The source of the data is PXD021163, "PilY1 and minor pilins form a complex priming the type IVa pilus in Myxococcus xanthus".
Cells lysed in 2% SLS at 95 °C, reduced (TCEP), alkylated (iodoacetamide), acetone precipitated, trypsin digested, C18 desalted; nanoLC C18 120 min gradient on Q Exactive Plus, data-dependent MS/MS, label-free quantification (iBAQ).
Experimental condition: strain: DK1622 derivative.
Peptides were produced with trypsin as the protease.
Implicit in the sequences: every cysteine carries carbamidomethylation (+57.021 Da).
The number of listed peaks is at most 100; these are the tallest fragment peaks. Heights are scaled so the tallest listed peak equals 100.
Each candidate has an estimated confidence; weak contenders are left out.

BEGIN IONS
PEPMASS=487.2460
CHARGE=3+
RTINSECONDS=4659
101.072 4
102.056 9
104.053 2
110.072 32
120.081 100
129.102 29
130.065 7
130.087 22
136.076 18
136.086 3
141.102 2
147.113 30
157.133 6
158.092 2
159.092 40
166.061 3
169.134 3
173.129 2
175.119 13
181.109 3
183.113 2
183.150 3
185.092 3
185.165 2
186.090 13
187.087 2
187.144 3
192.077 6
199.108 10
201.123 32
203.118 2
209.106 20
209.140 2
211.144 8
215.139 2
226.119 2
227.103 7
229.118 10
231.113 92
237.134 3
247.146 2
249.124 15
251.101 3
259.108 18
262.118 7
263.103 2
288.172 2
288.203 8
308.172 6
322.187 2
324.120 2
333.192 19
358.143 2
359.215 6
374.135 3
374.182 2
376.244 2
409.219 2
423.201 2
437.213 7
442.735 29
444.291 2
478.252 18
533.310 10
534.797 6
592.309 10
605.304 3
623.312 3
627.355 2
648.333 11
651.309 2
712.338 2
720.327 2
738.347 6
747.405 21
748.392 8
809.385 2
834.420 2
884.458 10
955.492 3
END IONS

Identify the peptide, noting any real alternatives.
EFDIAHVDSLWK, firm, 99%

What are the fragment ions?
imm F	120.081
imm W	159.092
imm H	110.072
int(SL)	201.123
y1	147.113
y1-H2O	129.102
y7++	442.735
y1-NH3	130.087
y6	747.405
y2	333.192
y8++	478.252
b2-H2O	259.108
a2	249.124
y5	648.333
y10++	592.309
y7	884.458
int(DI)	229.118
y4	533.310
a1	102.056
int(DIAH)	437.213
int(AHV)	308.172
y9++	534.797
b3-H2O	374.135
y8	955.492
int(HV)	237.134
int(AHVD)	423.201
int(HV-CO)	209.140
int(SL-CO)	173.129
int(FD)	263.103
int(IAH)	322.187
int(SL-H2O)	183.113